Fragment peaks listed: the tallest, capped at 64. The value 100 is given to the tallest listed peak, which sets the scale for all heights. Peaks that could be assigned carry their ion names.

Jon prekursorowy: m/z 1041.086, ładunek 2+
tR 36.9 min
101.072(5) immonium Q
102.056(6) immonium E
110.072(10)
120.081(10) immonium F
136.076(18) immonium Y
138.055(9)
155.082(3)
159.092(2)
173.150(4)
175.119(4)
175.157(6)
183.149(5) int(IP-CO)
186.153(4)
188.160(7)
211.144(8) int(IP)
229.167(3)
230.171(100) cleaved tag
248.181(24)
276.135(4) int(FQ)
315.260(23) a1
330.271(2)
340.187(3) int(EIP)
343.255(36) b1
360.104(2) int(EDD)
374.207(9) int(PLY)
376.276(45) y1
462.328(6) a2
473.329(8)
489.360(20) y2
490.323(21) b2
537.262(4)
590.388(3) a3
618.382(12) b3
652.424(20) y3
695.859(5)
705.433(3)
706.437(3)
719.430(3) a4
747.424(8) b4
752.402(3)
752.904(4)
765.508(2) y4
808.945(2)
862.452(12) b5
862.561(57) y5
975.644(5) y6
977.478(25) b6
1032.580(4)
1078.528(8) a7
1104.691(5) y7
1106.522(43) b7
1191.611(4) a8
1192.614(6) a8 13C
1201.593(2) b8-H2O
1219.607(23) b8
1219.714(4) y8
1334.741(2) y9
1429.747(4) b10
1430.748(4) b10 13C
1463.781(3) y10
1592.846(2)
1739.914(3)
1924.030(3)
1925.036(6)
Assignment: [TMT6plex]-LFQEDDEIPLYLK[TMT6plex]
Chance of being right: 99%
Modifications: a TMT 6/10/11-plex tag on the N-terminus and a TMT 6/10/11-plex tag on K13; Chemical formula: C92[13C]8H155N17[15N]2O28; Calculated monoisotopic mass: 2080.1498 Da; Share of listed intensity explained: 82%; Cleavages seen: 12 of 12; Source protein: Cytochrome c oxidase subunit 7A2, mitochondrial (COX7A2, P14406); Location: 34-46; Precursor neutral mass: 2080.157 Da; Order not shown by the fragments: none

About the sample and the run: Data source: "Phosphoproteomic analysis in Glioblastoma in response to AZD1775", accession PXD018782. Species of origin: Homo sapiens. Digestion protease: trypsin. Tandem mass spectra were obtained by HCD.